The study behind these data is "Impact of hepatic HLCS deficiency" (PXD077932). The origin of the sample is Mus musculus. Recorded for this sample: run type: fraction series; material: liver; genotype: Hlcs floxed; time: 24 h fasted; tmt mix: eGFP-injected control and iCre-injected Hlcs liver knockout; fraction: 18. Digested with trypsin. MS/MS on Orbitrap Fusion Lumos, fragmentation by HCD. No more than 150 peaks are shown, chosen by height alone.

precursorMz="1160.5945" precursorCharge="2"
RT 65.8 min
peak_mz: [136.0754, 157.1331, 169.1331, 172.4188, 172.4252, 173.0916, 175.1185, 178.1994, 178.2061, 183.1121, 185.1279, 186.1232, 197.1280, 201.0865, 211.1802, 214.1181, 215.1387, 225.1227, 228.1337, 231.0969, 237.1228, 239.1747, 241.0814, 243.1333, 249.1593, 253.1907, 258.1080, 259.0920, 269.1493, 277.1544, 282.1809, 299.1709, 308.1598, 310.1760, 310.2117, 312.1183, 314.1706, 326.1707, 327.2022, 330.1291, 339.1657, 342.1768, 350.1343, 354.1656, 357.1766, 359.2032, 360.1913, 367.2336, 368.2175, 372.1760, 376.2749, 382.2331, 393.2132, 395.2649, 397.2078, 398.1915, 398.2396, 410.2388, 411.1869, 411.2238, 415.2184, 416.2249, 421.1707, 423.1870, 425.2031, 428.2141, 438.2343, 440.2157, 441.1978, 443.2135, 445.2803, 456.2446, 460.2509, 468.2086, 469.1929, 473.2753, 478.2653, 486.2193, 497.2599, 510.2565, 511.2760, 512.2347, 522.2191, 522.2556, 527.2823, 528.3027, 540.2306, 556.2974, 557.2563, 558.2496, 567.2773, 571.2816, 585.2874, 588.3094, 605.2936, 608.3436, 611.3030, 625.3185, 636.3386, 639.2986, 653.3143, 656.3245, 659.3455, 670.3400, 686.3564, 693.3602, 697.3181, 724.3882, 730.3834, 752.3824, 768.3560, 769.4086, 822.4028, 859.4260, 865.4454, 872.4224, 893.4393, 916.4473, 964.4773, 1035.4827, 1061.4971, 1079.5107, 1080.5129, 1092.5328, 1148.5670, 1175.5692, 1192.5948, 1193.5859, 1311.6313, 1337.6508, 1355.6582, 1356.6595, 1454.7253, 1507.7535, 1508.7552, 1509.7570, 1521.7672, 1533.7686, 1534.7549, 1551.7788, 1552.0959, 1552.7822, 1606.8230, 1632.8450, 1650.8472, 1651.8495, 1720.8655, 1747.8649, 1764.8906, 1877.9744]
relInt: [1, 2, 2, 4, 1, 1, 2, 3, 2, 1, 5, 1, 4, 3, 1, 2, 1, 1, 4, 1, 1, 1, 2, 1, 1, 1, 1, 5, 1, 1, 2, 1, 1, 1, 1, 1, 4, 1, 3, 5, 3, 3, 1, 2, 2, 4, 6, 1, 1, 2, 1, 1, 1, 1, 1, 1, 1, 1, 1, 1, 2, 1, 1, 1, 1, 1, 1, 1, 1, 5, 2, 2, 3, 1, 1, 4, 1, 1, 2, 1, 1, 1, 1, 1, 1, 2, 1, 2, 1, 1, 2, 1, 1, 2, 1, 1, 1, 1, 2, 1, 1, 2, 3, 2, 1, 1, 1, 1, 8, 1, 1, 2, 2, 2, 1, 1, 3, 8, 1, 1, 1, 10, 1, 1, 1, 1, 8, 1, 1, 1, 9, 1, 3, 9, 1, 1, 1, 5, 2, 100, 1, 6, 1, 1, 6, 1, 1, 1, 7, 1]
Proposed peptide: LAEELNVPVYLYGEAAQTPSR
Chance of being right: 99%
Cleavages seen: 18 of 20 | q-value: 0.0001 | From protein: Formimidoyltransferase-cyclodeaminase (Ftcd, Q91XD4) | Protein's organism: Mus musculus
Fragment assignments: {"136.0754": "imm Y", "157.1331": "a2", "169.1331": "int(VP-CO)", "173.0916": "int(AE-CO)", "175.1185": "y1", "185.1279": "b2", "186.1232": "int(NV-CO)", "197.1280": "int(VP)", "201.0865": "int(AE)", "214.1181": "int(NV)", "215.1387": "int(EL-CO)", "225.1227": "int(EL-H2O)", "228.1337": "int(LN)", "231.0969": "int(EE-CO)", "241.0814": "int(EE-H2O)", "243.1333": "int(EL)", "249.1593": "int(YL-CO)", "258.1080": "int(GEA)", "259.0920": "int(EE)", "277.1544": "int(YL)", "312.1183": "int(AEE-H2O)", "314.1706": "b3", "327.2022": "int(LNV)", "330.1291": "int(AEE)", "339.1657": "int(ELN-H2O)", "342.1768": "y3-NH3", "350.1343": "int(YGE)", "354.1656": "int(EEL-H2O)", "357.1766": "int(ELN)", "359.2032": "y3", "360.1913": "int(PVY)", "372.1760": "int(EEL)", "410.2388": "int(NVPV)", "415.2184": "a4", "416.2249": "a4 13C", "421.1707": "int(YGEA)", "425.2031": "b4-H2O", "440.2157": "int(YLY)", "443.2135": "b4", "456.2446": "int(ELNV)", "460.2509": "y4", "473.2753": "int(PVYL)", "486.2193": "int(EELN)", "528.3027": "a5", "556.2974": "b5", "571.2816": "y5-NH3", "588.3094": "y5", "636.3386": "int(PVYLY)", "653.3143": "b6-NH3", "659.3455": "y6", "670.3400": "b6", "693.3602": "int(PVYLYG)", "730.3834": "y7", "752.3824": "b7-NH3", "769.4086": "b7", "859.4260": "y8", "916.4473": "y9", "1061.4971": "y10-H2O", "1079.5107": "y10", "1080.5129": "y10 13C", "1175.5692": "y11-NH3", "1192.5948": "y11", "1337.6508": "y12-H2O", "1355.6582": "y12", "1356.6595": "y12 13C", "1454.7253": "y13", "1533.7686": "y14-H2O", "1551.7788": "y14", "1552.7822": "y14 13C", "1632.8450": "y15-H2O", "1650.8472": "y15", "1651.8495": "y15 13C", "1747.8649": "y16-NH3", "1764.8906": "y16", "1877.9744": "y17"}